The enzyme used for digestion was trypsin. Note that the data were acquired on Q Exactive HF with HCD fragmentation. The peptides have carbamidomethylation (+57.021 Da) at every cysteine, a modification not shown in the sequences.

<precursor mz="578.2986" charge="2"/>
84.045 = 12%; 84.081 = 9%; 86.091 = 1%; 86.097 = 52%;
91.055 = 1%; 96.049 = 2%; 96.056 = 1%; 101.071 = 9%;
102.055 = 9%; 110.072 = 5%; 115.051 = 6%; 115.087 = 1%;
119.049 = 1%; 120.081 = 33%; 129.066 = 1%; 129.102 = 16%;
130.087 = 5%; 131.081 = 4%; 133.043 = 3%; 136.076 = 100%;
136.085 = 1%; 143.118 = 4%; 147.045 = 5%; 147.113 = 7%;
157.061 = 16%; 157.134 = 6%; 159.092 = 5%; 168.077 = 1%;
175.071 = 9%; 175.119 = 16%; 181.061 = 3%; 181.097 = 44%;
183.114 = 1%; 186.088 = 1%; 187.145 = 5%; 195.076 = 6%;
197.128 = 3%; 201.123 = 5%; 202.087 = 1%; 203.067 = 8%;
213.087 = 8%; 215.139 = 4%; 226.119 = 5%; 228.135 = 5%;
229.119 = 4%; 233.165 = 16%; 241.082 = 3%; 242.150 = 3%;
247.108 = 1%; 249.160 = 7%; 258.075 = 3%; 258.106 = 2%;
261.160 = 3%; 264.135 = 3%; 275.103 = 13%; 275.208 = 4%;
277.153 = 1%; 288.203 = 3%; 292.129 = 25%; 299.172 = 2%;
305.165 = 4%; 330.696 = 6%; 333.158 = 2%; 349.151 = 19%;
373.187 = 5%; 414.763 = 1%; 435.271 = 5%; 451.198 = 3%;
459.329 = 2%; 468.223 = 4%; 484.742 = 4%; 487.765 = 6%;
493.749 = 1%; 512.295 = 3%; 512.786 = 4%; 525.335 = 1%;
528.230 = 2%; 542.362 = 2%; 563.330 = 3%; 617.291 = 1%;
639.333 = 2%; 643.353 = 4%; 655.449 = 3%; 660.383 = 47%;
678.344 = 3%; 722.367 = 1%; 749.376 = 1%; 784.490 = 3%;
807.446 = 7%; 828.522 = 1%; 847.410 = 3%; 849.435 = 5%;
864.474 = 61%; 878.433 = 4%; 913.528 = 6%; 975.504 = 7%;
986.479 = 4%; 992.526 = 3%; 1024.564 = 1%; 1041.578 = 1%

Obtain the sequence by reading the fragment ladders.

Neutral mass 1154.583 Da (precursor m/z 578.2986, 2+).

y fragments, read from the C-terminus, starting with one water and one proton (19.018):
y1 175.119: +156.101 = R
y2 288.203: +113.084 = L/I
y3 435.271: +147.068 = F
y4 563.330: +128.059 = Q
y5 660.383: +97.053 = P
y6 807.446: +147.063 = F
y7 864.474: +57.028 = G
y8 992.526: +128.052 = Q
Step from the last y ion to MH+: 163.06 = Y

b fragments, read from the N-terminus, starting with one proton (1.007):
b2 292.129: +291.122 = a gap that may be Q + Y (this step gives no order)
b3 349.151: +57.022 = G

Peptide match YQGFPQFIR; calc. mass 1154.587 Da. Caveat: nothing in these steps tells L from I.

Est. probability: 0.99
Fragment ions: {"84.05": "immonium Q-NH3", "86.10": "immonium L/I", "101.07": "immonium Q", "120.08": "immonium F", "136.08": "immonium Y", "175.12": "y1", "186.09": "internal QG", "226.12": "internal PQ", "233.17": "internal FI-CO", "261.16": "internal FI", "264.14": "a2", "275.10": "b2-NH3", "288.20": "y2", "292.13": "b2", "330.70": "y5^2+", "333.16": "internal QGF", "349.15": "b3", "373.19": "internal FPQ", "435.27": "y3", "563.33": "y4", "643.35": "y5-NH3", "660.38": "y5", "807.45": "y6", "864.47": "y7", "975.50": "y8-NH3", "992.53": "y8"}